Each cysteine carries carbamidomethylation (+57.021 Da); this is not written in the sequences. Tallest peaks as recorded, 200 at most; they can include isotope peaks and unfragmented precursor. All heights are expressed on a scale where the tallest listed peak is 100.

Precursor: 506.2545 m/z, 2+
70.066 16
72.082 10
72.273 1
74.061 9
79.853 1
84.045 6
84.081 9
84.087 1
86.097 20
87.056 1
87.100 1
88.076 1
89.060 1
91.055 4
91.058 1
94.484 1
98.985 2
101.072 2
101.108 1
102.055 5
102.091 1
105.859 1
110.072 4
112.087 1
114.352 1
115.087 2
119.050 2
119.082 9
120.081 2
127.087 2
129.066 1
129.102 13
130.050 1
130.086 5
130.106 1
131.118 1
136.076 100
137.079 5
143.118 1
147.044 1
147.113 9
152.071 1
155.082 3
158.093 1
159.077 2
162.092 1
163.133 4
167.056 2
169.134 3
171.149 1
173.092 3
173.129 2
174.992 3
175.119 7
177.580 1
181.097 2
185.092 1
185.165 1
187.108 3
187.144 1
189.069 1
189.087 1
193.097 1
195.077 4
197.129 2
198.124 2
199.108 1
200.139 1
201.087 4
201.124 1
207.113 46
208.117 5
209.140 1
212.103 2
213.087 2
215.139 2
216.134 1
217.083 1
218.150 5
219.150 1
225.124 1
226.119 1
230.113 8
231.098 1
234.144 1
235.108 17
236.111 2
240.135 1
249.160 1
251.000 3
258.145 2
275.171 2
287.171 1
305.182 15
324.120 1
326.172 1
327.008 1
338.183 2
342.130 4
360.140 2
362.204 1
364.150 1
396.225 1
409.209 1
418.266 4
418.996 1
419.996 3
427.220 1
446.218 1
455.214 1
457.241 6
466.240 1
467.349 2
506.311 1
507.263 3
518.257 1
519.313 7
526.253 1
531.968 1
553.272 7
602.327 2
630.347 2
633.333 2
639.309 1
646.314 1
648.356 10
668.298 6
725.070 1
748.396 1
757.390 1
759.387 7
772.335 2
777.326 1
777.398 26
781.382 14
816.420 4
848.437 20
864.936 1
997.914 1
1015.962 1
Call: YAEETLSAK - 0.99
Modifications: none
Molecular formula: C44H70N10O17
Theoretical neutral mass: 1010.4920 Da
From protein: Obscurin (Obscn, A2AAJ9)
Location: 6756-6764
Observed mass: 1010.494 Da
Stretches of unproven order: none
Peak identities:
74.06	Imm-T
84.05	Imm-E-H2O
84.08	Imm-K-NH3
86.10	Imm-L/I
87.10	Imm-L/I M+1
101.11	Imm-K
102.06	Imm-E
129.10	y1-H2O
130.09	y1-NH3
130.11	y1-H2O M+1
136.08	Imm-Y
137.08	Imm-Y M+1
147.11	y1
159.08	internal SA
173.09	internal AE-CO
187.14	internal TL-CO
197.13	internal TL-H2O
200.14	y2-H2O
201.09	internal AE
201.12	y2-NH3
207.11	a2
208.12	a2 M+1
213.09	internal ET-H2O
215.14	internal TL
218.15	y2
231.10	internal ET
235.11	b2
236.11	b2 M+1
287.17	y3-H2O
305.18	y3
342.13	internal EET-H2O
360.14	internal EET
364.15	b3
418.27	y4
519.31	y5
630.35	y6-H2O
648.36	y6
759.39	y7-H2O
777.40	y7
848.44	y8

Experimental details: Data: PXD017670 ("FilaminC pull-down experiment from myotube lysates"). Species in the dataset: Homo sapiens and Mus musculus. Recorded for this sample: strain: C2 myotubes; material: myotube lysate pull-down eluate (gel band). The protease used was trypsin. Run on Q Exactive. Processing: isotope clusters collapsed and converted to charge 1; other peaks left as measured.